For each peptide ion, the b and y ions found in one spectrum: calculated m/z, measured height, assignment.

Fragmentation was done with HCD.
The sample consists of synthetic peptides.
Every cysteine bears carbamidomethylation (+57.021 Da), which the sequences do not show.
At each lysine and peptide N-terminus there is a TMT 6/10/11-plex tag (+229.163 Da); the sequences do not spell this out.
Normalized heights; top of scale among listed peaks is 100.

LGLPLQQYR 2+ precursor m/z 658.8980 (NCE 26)
1) (175.12,32) (y1)
2) (338.18,7) (y2)
3) (343.25,53) (b1)
4) (400.28,29) (b2)
5) (466.24,5) (y3)
6) (513.36,100) (b3)
7) (594.30,6) (y4)
8) (723.50,26) (b5)
9) (804.44,94) (y6)
10) (851.56,27) (b6)
11) (917.52,11) (y7)
12) (974.54,79) (y8)
13) (979.61,26) (b7)
14) (1142.68,21) (b8)

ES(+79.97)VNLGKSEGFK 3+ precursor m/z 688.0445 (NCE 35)
1) (359.21,73) (b1)
2) (376.28,100) (y1)
3) (523.34,43) (y2)
4) (526.21,15) (b2)
5) (577.35,18) (y6^2+)
6) (580.37,55) (y3)
7) (605.86,58) (y7^2+)
8) (633.85,8) (b7^2+)
9) (662.41,44) (y8^2+)
10) (709.41,21) (y4)
11) (719.43,46) (y9^2+)
12) (739.32,10) (b4)
13) (768.96,55) (y10^2+)
14) (796.44,41) (y5)
15) (843.93,6) (b11^2+)

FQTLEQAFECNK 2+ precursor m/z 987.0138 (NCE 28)
1) (377.24,100) (b1)
2) (505.30,100) (b2)
3) (650.35,100) (y3)
4) (848.47,100) (b5)
5) (997.50,100) (y6)

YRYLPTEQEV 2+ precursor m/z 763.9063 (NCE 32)
1) (118.09,5) (y1)
2) (375.19,4) (y3)
3) (512.29,9) (b6^2+)
4) (549.33,5) (b2)
5) (576.82,44) (b7^2+)
6) (640.85,64) (b8^2+)
7) (702.33,17) (y6)
8) (705.37,100) (b9^2+)
9) (712.40,5) (b3)
10) (825.48,21) (b4)
11) (1152.63,12) (b7)
12) (1280.68,6) (b8)

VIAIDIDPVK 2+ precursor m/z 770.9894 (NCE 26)
1) (329.24,14) (b1)
2) (376.28,8) (y1)
3) (442.32,10) (b2)
4) (513.36,9) (b3)
5) (572.40,100) (y3)
6) (626.44,12) (b4)
7) (687.42,8) (y4)
8) (741.47,18) (b5)
9) (800.51,14) (y5)
10) (854.55,7) (b6)
11) (915.53,10) (y6)
12) (969.58,85) (b7)
13) (1028.62,5) (y7)
14) (1099.66,8) (y8)
15) (1165.70,4) (b9)
16) (1212.74,9) (y9)

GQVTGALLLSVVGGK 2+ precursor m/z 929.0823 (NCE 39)
1) (287.19,29) (b1)
2) (376.28,54) (y1)
3) (415.25,86) (b2)
4) (433.30,35) (y2)
5) (490.32,100) (y3)
6) (514.32,51) (b3)
7) (589.39,59) (y4)
8) (615.37,36) (b4)
9) (672.39,36) (b5)
10) (688.46,22) (y5)
11) (743.42,80) (b6)
12) (775.49,53) (y6)
13) (856.51,85) (b7)
14) (888.57,32) (y7)
15) (969.59,62) (b8)
16) (1001.66,22) (y8)
17) (1082.68,32) (b9)
18) (1114.74,12) (y9)
19) (1169.71,24) (b10)
20) (1185.78,5) (y10)
21) (1242.80,10) (y11)
22) (1268.78,5) (b11)
23) (1343.85,17) (y12)
24) (1367.85,13) (b12)
25) (1424.87,3) (b13)
26) (1481.89,2) (b14)

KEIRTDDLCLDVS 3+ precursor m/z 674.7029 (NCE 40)
1) (106.05,7) (y1)
2) (205.12,16) (y2)
3) (294.22,2) (b1^2+)
4) (358.74,11) (b2^2+)
5) (415.28,3) (b3^2+)
6) (493.33,4) (b4^2+)
7) (543.86,2) (b5^2+)
8) (587.43,4) (b1)
9) (601.37,27) (b6^2+)
10) (658.88,100) (b7^2+)
11) (715.42,19) (b8^2+)
12) (716.47,9) (b2)
13) (795.44,17) (b9^2+)
14) (829.55,1) (b3)
15) (851.98,4) (b10^2+)
16) (909.50,35) (b11^2+)
17) (1316.76,1) (b7)

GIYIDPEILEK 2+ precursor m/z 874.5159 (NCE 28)
1) (287.19,4) (b1)
2) (376.28,18) (y1)
3) (400.28,15) (b2)
4) (505.32,9) (y2)
5) (563.34,13) (b3)
6) (618.40,7) (y3)
7) (676.42,16) (b4)
8) (731.49,6) (y4)
9) (791.45,100) (b5)
10) (957.58,91) (y6)
11) (1017.55,6) (b7)
12) (1072.61,12) (y7)
13) (1130.63,4) (b8)
14) (1185.69,7) (y8)
15) (1243.71,3) (b9)
16) (1348.76,9) (y9)
17) (1372.76,4) (b10)